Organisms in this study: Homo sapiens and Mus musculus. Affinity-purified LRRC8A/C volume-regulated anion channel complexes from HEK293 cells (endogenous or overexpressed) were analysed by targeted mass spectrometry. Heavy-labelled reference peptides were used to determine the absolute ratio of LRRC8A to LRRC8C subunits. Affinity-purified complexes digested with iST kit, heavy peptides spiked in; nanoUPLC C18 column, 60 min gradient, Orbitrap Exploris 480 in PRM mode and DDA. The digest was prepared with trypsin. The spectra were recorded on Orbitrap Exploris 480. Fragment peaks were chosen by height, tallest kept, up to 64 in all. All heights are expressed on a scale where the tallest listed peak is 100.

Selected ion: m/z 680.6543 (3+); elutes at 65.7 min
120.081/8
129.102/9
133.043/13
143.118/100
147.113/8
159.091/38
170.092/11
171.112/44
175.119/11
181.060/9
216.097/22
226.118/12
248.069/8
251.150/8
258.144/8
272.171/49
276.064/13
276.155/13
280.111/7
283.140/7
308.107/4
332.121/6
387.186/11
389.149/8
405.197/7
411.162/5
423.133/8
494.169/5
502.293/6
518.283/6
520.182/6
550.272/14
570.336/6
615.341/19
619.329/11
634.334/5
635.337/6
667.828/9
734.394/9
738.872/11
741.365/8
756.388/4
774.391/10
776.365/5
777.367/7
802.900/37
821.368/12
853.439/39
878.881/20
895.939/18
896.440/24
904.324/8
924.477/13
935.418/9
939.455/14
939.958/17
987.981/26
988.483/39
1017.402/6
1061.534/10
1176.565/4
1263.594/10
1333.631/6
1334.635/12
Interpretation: AVIDC(+57.02)FASDHAPHTLEEK
Match probability: 0.99
PTMs: carbamidomethylation on C5
Share of listed intensity explained: 47%
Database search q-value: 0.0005
Stretches of unproven order: A1-V2, C5-F6
Fragment assignments:
mz,ion
120.081,immonium F
129.102,y1-18
133.043,immonium C(cam)
143.118,a2
147.113,y1
171.112,b2
248.069,int. DC(+57.02)-28
258.144,y2-18
276.064,int. DC(+57.02)
276.155,y2
280.111,int. C(+57.02)F-28
308.107,int. C(+57.02)F
387.186,y3-18
389.149,int. IDC(+57.02)
405.197,y3
411.162,int. ASDH
423.133,int. DC(+57.02)F
494.169,int. DC(+57.02)FA
518.283,y4
619.329,y5
756.388,y6
821.368,y14^2
853.439,y7
878.881,y15^2
924.477,y8
935.418,y16^2
1061.534,y9
1176.565,y10
1263.594,y11
1334.635,y12